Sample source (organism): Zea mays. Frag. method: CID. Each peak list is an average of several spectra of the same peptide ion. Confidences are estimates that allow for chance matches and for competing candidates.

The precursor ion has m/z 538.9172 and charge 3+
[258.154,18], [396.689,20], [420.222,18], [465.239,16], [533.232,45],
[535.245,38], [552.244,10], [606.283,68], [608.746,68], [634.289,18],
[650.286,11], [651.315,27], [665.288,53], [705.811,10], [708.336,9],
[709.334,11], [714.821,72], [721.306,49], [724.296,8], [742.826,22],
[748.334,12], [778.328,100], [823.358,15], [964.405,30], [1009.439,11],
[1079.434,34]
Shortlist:
- WVLHDWGDADC[+57.0215]IK	99%
PTMs: carbamidomethylation on C11; Chemical formula: C73H103N19O21S; Monoisotopic mass: 1613.7297 Da; Order taken from the database: C11-K13
Assignments: y3 +C[+57.0215]IK at 420.222, y4 +D at 535.245, y5 +A at 606.283, y6 +D at 721.306, y7 +G at 778.328, y8 +W at 964.405, y9 +D at 1079.434, y10^2+ +H at 608.746, y11^2+ +L at 665.288, y12^2+ +V at 714.821, b5 at 651.315, b8 +WGD at 1009.439, y12-18^2+ at 705.811, a2 at 258.154, precursor-17^3+ at 533.232, int(VLHD) at 465.239, int(LHDW) at 552.244